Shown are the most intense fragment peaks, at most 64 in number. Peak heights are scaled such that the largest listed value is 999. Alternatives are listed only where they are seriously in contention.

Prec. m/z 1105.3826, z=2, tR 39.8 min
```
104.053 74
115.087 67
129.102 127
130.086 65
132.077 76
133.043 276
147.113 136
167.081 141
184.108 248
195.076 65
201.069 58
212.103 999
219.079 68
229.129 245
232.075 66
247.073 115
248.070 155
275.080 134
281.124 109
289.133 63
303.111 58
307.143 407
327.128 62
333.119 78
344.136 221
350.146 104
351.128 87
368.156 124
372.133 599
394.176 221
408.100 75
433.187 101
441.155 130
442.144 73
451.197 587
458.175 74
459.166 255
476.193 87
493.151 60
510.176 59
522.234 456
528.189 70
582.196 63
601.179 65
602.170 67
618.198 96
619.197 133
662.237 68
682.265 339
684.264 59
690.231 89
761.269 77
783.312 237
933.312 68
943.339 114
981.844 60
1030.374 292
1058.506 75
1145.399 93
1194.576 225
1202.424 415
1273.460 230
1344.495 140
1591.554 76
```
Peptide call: MDPNC[Carbamidomethyl]SC[Carbamidomethyl]AAGDSC[Carbamidomethyl]TC[Carbamidomethyl]AGSC[Carbamidomethyl]K via the M+1 peak
Certainty: 0.90
Formula: C79H129N27O35S6
Calculated monoisotopic mass: 2207.7469 Da
Explained intensity: 77%
Species: Homo sapiens
Observed mass: 2208.751 Da (M+1 peak)
Annotation:
147.113  y1
307.143  y2
394.176  y3
451.197  y4
522.234  y5
682.265  y6
783.312  y7
943.339  y8
1030.374  y9
1145.399  y10
1202.424  y11
1273.460  y12
1344.495  y13
1591.554  y15
933.312  y17^2+
981.844  y18^2+
247.073  b2
458.175  b4
618.198  b5
129.102  y1-H2O
130.086  y1-NH3
289.133  y2-H2O
433.187  y4-H2O
601.179  b5-NH3
219.079  a2
184.108  PN-CO internal
212.103  PN internal
232.075  C[Carbamidomethyl]A internal
248.070  C[Carbamidomethyl]S internal
275.080  NC[Carbamidomethyl] internal
303.111  C[Carbamidomethyl]AA internal
327.128  DPN internal
372.133  PNC[Carbamidomethyl] internal
408.100  C[Carbamidomethyl]SC[Carbamidomethyl] internal
459.166  PNC[Carbamidomethyl]S internal
493.151  C[Carbamidomethyl]TC[Carbamidomethyl]A internal
619.197  PNC[Carbamidomethyl]SC[Carbamidomethyl] internal
690.231  PNC[Carbamidomethyl]SC[Carbamidomethyl]A internal
104.053  imm(M)
133.043  imm(C(cam))

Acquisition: Species of origin: Homo sapiens. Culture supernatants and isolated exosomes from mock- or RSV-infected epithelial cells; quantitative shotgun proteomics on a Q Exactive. Enzyme used for proteolysis: trypsin. The spectra were recorded with HCD fragmentation.